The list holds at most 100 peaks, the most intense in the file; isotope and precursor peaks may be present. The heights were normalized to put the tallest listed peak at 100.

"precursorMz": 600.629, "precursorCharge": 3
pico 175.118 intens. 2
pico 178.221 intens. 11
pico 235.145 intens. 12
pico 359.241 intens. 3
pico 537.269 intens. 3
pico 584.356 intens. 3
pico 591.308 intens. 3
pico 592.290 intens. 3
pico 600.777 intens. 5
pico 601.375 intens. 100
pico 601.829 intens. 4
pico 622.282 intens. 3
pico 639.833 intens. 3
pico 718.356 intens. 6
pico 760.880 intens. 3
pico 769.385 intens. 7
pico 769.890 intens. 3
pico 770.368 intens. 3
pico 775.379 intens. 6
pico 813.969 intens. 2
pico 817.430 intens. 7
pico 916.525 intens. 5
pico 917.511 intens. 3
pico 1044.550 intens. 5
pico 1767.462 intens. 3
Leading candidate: YVGDSPHQVVSASNSPR
Confidence in the match: 90%
Close rivals: none in contention
Mods: none
Bonds covered: 7 of 16
Peak identities:
175.12 y1
235.15 a2
591.31 y11²⁺
639.83 y12²⁺
718.36 y7
769.39 y15²⁺
769.89 y15²⁺ M+1
817.43 y8
1044.55 y10

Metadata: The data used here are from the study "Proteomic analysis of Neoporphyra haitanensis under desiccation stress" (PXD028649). The sample was prepared from Pyropia haitanensis. Experimental condition: material: thalli; treatment: hydrated (control). Proteins were digested with trypsin. The fragmentation method was HCD, and the measurements were made on Orbitrap Fusion Lumos.